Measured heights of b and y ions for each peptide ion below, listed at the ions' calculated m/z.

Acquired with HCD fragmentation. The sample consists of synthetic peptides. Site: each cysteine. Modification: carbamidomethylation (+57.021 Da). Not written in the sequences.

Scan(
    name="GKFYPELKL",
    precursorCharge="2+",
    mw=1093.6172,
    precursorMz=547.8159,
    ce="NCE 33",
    peaks=[(599.376, 1000, "y5"), (186.124, 710, "b2"), (909.508, 460, "y7"), (260.197, 440, "y2"), (762.440, 390, "y6"), (333.192, 350, "b3"), (496.255, 300, "b4"), (373.281, 260, "y3"), (835.435, 190, "b7"), (722.351, 110, "b6"), (132.102, 50, "y1"), (502.324, 40, "y4"), (519.305, 40, "y8 2+"), (963.530, 20, "b8"), (297.158, 10, "b5 2+")]
)

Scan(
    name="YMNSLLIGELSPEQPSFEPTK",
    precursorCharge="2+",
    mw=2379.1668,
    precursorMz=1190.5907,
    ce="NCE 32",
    peaks=[(1159.563, 1000, "y10"), (805.409, 890, "y7"), (1545.743, 650, "y14"), (1246.595, 330, "y11"), (345.213, 280, "y3"), (1658.827, 280, "y15"), (1359.679, 200, "y12"), (722.354, 150, "b6"), (1771.911, 130, "y16"), (496.186, 120, "b4"), (295.111, 100, "b2"), (933.468, 100, "y8"), (409.154, 90, "b3"), (609.270, 80, "b5"), (1488.722, 70, "y13"), (474.256, 60, "y4"), (621.324, 50, "y5"), (1021.502, 50, "b9"), (1062.510, 50, "y9"), (147.113, 40, "y1"), (892.460, 30, "b8"), (1134.586, 30, "b10"), (1221.618, 20, "b11")]
)

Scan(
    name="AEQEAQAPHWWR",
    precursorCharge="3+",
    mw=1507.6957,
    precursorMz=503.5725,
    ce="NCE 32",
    peaks=[(781.389, 1000, "y5"), (201.087, 390, "b2"), (852.426, 370, "y6"), (391.198, 330, "y5 2+"), (547.278, 330, "y3"), (526.265, 290, "y8 2+"), (329.146, 230, "b3"), (426.717, 220, "y6 2+"), (342.672, 210, "y4 2+"), (361.198, 180, "y2"), (684.336, 160, "y4"), (590.786, 150, "y9 2+"), (1051.522, 150, "y8"), (175.119, 120, "y1"), (980.485, 120, "y7"), (490.746, 70, "y7 2+"), (654.815, 40, "y10 2+"), (458.188, 20, "b4"), (1180.565, 20, "y9")]
)

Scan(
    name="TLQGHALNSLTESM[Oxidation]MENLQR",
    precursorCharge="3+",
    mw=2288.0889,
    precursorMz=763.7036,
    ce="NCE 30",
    peaks=[(790.388, 1000, "y6"), (659.347, 750, "y5"), (1024.455, 610, "y8"), (922.474, 540, "b9"), (530.305, 420, "y4"), (175.119, 320, "y1"), (1254.545, 300, "y10"), (303.178, 290, "y2"), (937.423, 280, "y7"), (721.399, 270, "b7"), (215.139, 260, "b2"), (1153.498, 260, "y9"), (835.442, 230, "b8"), (1035.558, 230, "b10"), (608.315, 210, "b6"), (416.262, 200, "y3"), (461.741, 110, "b9 2+"), (537.278, 110, "b5"), (518.283, 80, "b10 2+"), (568.807, 80, "b11 2+"), (343.198, 50, "b3")]
)

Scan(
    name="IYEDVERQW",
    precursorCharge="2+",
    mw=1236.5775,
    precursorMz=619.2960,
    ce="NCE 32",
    peaks=[(961.437, 1000, "y7"), (832.395, 480, "y6"), (1124.501, 430, "y8"), (717.368, 290, "y5"), (618.299, 210, "y4"), (277.155, 170, "b2"), (205.097, 160, "y1"), (489.257, 140, "y3"), (406.197, 30, "b3"), (521.224, 30, "b4"), (905.436, 30, "b7"), (1033.495, 30, "b8"), (333.156, 20, "y2")]
)

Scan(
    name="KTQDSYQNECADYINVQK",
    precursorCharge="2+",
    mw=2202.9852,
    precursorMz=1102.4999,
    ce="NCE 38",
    peaks=[(488.283, 1000, "y4"), (275.171, 867, "y2"), (1440.570, 778, "b12"), (473.235, 667, "b4"), (147.113, 622, "y1"), (374.240, 534, "y3"), (723.331, 466, "b6"), (1094.475, 466, "b9"), (851.389, 422, "b7"), (764.430, 356, "y6"), (601.367, 333, "y5"), (965.432, 333, "b8"), (358.208, 289, "b3"), (230.150, 200, "b2"), (560.267, 178, "b5"), (1325.543, 178, "b11")]
)

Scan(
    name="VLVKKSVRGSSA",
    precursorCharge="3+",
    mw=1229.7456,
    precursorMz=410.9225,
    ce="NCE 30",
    peaks=[(566.346, 1000, "y11 2+"), (509.804, 930, "y10 2+"), (460.270, 710, "y9 2+"), (791.437, 700, "y8"), (663.342, 500, "y7"), (213.160, 320, "b2"), (571.356, 190, "b11 2+"), (396.222, 160, "y8 2+"), (919.532, 160, "y9"), (177.087, 80, "y2"), (576.310, 80, "y6"), (477.242, 60, "y5"), (527.840, 60, "b10 2+")]
)

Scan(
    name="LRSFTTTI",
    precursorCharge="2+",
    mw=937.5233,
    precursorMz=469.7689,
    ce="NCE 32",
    peaks=[(132.102, 1000, "y1"), (233.150, 986, "y2"), (706.388, 903, "b6"), (605.341, 736, "b5"), (807.436, 736, "b7"), (504.293, 667, "b4"), (357.224, 306, "b3"), (270.192, 56, "b2"), (334.197, 42, "y3"), (303.174, 28, "b5 2+")]
)

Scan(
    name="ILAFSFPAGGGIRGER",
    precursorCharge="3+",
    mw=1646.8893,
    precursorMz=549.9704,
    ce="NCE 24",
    peaks=[(711.368, 1000, "y14 2+"), (675.849, 320, "y13 2+"), (602.315, 280, "y12 2+"), (227.175, 210, "b2"), (485.265, 120, "y10 2+"), (767.910, 120, "y15 2+"), (558.799, 100, "y11 2+"), (298.213, 80, "b3")]
)

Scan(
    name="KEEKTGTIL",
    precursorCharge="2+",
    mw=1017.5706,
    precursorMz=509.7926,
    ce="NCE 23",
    peaks=[(444.245, 1000, "b8 2+"), (890.483, 680, "y8"), (761.440, 330, "y7"), (774.399, 160, "b7"), (245.186, 150, "y2"), (887.483, 140, "b8"), (132.102, 110, "y1"), (387.187, 100, "b3"), (515.282, 80, "b4"), (632.398, 70, "y6"), (258.145, 60, "b2"), (387.703, 40, "b7 2+"), (616.330, 40, "b5"), (673.352, 40, "b6"), (504.303, 30, "y5")]
)

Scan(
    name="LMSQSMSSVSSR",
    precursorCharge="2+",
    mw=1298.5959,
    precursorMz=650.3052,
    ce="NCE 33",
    peaks=[(1055.479, 1000, "y10"), (840.388, 920, "y8"), (622.315, 570, "y6"), (753.356, 400, "y7"), (245.132, 380, "b2"), (349.183, 230, "y3"), (535.283, 210, "y5"), (968.447, 190, "y9"), (332.164, 120, "b3"), (448.251, 100, "y4"), (1038.459, 90, "b10"), (1186.519, 90, "y11"), (175.119, 80, "y1"), (951.427, 70, "b9"), (262.151, 60, "y2"), (460.222, 20, "b4"), (547.254, 20, "b5"), (484.727, 10, "y9 2+"), (528.243, 10, "y10 2+")]
)

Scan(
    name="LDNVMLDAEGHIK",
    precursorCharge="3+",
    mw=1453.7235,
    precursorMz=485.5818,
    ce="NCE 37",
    peaks=[(769.384, 1000, "y7"), (343.161, 720, "b3"), (882.468, 671, "y8"), (654.357, 646, "y6"), (454.277, 634, "y4"), (229.118, 561, "b2"), (1013.508, 427, "y9"), (583.320, 366, "y5"), (442.230, 354, "b4"), (397.256, 219, "y3"), (260.197, 207, "y2"), (147.113, 159, "y1"), (573.270, 85, "b5"), (327.682, 37, "y6 2+"), (1112.577, 37, "y10"), (385.196, 24, "y7 2+")]
)

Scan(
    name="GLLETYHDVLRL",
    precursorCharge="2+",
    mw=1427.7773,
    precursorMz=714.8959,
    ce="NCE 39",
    peaks=[(500.355, 1000, "y4"), (752.441, 910, "y6"), (615.382, 850, "y5"), (1016.552, 730, "y8"), (171.113, 720, "b2"), (1145.595, 710, "y9"), (915.505, 580, "y7"), (376.724, 550, "y6 2+"), (284.197, 390, "b3"), (288.203, 260, "y2"), (1258.679, 220, "y10"), (401.287, 200, "y3"), (458.256, 120, "y7 2+"), (573.301, 120, "y9 2+"), (508.780, 100, "y8 2+"), (629.843, 60, "y10 2+"), (413.239, 50, "b4"), (132.102, 40, "y1"), (514.287, 30, "b5"), (649.349, 20, "b11 2+"), (929.436, 20, "b8"), (1028.505, 10, "b9")]
)

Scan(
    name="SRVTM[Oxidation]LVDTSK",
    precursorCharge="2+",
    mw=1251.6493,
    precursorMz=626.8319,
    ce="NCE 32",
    peaks=[(335.193, 1000, "y3"), (918.471, 850, "b8"), (147.113, 690, "y1"), (234.145, 680, "y2"), (450.219, 450, "y4"), (803.444, 450, "b7"), (704.376, 310, "b6"), (1019.519, 240, "b9"), (1106.551, 240, "b10"), (591.292, 160, "b5"), (549.288, 130, "y5"), (352.692, 120, "b6 2+"), (244.140, 80, "b2"), (444.257, 80, "b4"), (510.263, 70, "b9 2+"), (662.372, 60, "y6"), (1009.523, 60, "y9"), (296.150, 50, "b5 2+"), (343.209, 50, "b3"), (459.739, 50, "b8 2+"), (553.779, 50, "b10 2+"), (910.455, 50, "y8"), (402.226, 40, "b7 2+"), (583.316, 30, "y10 2+"), (809.407, 20, "y7")]
)